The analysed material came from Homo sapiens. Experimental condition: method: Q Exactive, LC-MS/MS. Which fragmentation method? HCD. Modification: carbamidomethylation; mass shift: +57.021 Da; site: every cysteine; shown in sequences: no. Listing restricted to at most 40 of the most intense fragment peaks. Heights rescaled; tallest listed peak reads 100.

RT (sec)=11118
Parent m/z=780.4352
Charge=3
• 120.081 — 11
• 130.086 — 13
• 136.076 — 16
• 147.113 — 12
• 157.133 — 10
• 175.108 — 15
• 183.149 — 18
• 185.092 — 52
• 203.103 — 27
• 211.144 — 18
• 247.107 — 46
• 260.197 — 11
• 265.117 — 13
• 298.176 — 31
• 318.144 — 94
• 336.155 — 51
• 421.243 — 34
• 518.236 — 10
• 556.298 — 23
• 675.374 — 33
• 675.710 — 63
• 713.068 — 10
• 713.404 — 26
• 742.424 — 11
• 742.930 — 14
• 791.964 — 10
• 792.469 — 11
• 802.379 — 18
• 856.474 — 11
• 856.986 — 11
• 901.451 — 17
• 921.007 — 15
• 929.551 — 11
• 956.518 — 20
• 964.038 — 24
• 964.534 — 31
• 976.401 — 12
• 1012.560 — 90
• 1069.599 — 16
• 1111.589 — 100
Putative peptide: TTLPSQEVQALLEGTGRQAVLK
Posterior probability: 0.90
PTMs: none
Intensity explained: 47%
Cleavages seen: 8 of 21
Residues the ladder does not order: S5-E7, Q9-E13, G14-V20
Peak identities:
y1-NH3: 130.086
y1: 147.113
a2: 175.108
b2-H2O: 185.092
b2: 203.103
y2: 260.197
b3-H2O: 298.176
y19³⁺: 675.374
y19³⁺+i: 675.710
y20³⁺: 713.068
y20³⁺+i: 713.404
y14²⁺: 742.424
y14²⁺+i: 742.930
y15²⁺: 791.964
y15²⁺+i: 792.469
y9: 929.551
y18²⁺: 964.038
y18²⁺+i: 964.534
y19²⁺: 1012.560